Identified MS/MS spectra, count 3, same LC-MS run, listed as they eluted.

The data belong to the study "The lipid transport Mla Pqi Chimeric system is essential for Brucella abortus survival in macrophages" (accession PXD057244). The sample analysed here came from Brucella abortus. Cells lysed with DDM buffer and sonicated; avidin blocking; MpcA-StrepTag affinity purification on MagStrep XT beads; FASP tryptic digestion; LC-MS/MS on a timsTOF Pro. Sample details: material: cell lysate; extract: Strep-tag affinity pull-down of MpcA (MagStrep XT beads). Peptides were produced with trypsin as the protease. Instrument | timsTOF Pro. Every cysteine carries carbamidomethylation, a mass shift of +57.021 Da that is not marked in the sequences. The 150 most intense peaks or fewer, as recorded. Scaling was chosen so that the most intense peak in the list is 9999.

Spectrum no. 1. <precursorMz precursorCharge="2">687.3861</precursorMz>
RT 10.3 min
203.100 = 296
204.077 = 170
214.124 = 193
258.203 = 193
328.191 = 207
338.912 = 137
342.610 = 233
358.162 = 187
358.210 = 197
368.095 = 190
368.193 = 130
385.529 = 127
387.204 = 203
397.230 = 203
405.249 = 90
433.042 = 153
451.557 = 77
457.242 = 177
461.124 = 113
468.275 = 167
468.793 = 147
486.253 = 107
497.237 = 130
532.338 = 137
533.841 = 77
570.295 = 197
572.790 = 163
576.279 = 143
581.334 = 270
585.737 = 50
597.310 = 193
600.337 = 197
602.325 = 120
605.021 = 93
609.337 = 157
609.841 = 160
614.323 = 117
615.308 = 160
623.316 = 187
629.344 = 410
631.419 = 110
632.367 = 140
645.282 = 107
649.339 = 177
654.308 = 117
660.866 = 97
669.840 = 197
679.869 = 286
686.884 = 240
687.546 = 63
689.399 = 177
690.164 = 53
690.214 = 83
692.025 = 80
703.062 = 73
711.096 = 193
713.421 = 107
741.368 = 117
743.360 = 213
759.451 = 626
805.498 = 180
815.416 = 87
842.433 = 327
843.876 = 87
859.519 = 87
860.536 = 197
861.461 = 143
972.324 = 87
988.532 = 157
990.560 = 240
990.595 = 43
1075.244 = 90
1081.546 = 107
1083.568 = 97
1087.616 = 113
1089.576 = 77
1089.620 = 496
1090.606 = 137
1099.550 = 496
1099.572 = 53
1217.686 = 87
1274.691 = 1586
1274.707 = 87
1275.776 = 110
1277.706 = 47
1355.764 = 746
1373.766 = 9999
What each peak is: 532.338 [y4] | 631.419 [y5 +V] | 859.519 [y7 +VE] | 1089.620 [y9 +TE] | 1217.686 [y11 +GA] | 609.337 [y11^2] | 1274.691 [y12 +G] | 614.323 [b7] | 743.360 [b8 +E] | 842.433 [b9 +V] | 1099.550 [b11 +KE] | 600.337 [y11-H2O^2] | 629.344 [y12-NH3^2] | 368.193 [b5-H2O] | 497.237 [b6-H2O] | 1081.546 [b11-H2O] | 1373.766 [p] | 609.841 [y11^2+i]
Call: VGGATEVEVKEKK (99%)
Chemical formula: C59H104N16O21; Precursor mass error: +1.1 ppm; Source protein: Chaperonin GroEL (groEL, P0CB35); Location: 381-393

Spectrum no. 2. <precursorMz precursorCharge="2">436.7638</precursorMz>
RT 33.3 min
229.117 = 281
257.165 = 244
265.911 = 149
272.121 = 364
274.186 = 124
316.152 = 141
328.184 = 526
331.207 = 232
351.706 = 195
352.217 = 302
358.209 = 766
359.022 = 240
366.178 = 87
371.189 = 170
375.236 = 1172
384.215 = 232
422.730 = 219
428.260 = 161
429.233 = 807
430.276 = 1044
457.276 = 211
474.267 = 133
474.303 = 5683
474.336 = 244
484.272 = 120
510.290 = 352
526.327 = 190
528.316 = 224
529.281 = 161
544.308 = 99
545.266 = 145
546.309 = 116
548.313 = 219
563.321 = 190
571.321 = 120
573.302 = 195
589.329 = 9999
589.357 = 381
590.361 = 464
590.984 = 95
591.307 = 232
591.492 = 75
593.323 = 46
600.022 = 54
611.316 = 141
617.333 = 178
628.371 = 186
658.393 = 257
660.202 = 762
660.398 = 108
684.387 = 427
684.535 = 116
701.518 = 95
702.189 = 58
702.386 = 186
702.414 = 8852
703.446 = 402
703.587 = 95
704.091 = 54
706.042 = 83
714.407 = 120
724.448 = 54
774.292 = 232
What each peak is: 274.186 [y2 +VR] | 375.236 [y3 +T] | 474.303 [y4 +V] | 589.329 [y5 +D] | 702.414 [y6 +L] | 351.706 [y6^2] | 257.165 [y2-NH3] | 358.209 [y3-NH3] | 457.276 [y4-NH3] | 571.321 [y5-H2O] | 229.117 [int LD] | 316.152 [int DVT] | 328.184 [int LDV] | 429.233 [int LDVT]
Call: GILDVTVR (99%)
Chemical formula: C38H69N11O12; Precursor mass error: +0.4 ppm; Source protein: Peptidyl-prolyl cis-trans isomerase, hypothetical (BruAb1_0703, Q57E56); Location: 219-226

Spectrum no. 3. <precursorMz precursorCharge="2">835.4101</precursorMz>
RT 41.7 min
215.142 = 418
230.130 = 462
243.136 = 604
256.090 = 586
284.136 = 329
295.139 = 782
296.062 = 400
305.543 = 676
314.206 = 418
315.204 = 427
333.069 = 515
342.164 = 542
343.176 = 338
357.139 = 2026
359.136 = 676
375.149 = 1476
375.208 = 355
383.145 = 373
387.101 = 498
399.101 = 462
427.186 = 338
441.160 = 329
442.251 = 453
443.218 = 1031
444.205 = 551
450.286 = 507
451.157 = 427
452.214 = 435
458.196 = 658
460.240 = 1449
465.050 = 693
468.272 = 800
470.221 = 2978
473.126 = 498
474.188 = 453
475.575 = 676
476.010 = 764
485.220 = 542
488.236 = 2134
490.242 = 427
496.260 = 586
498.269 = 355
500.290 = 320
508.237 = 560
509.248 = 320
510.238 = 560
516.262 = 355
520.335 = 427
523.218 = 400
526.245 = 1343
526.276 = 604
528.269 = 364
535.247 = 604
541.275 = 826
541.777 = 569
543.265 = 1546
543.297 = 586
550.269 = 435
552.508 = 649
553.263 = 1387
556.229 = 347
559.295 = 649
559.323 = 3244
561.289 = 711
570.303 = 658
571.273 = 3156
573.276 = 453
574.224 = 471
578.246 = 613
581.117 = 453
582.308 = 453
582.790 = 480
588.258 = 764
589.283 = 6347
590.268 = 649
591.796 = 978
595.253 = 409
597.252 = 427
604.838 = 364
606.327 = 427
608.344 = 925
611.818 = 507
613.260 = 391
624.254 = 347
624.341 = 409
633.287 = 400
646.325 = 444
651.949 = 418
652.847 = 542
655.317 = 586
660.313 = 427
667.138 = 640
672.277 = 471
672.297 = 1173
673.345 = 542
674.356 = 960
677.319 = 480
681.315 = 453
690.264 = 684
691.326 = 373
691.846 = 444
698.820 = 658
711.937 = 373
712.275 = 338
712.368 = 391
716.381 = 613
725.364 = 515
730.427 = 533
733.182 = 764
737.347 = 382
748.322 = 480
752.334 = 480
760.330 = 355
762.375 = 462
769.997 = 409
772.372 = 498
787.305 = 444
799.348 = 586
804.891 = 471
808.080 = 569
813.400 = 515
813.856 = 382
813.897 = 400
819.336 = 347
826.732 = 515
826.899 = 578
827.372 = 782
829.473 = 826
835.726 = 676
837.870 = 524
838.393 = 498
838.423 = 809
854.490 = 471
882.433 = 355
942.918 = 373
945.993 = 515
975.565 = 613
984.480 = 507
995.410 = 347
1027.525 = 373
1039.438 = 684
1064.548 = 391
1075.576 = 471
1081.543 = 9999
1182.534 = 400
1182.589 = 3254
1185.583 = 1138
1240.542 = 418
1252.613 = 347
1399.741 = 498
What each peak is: 559.323 [y5] | 674.356 [y6 +D] | 984.480 [y8 +FY] | 1081.543 [y9 +P] | 541.275 [y9^2] | 1182.589 [y10 +T] | 591.796 [y10^2] | 375.149 [b4] | 488.236 [b5 +I] | 589.283 [b6 +T] | 314.206 [y3-NH3] | 582.790 [y10-H2O^2] | 256.090 [b3-H2O] | 357.139 [b4-H2O] | 470.221 [b5-H2O] | 571.273 [b6-H2O] | 460.240 [a5] | 561.289 [a6] | 826.899 [p-NH3^2] | 523.218 [int PFYD] | 541.777 [y9^2+i]
Call: TGDTITPFYDPMIAK (90%)
Chemical formula: C76H116N16O24S; Precursor mass error: -0.8 ppm; Source protein: Biotin carboxylase (BruAb1_0018, Q57FZ4); Location: 395-409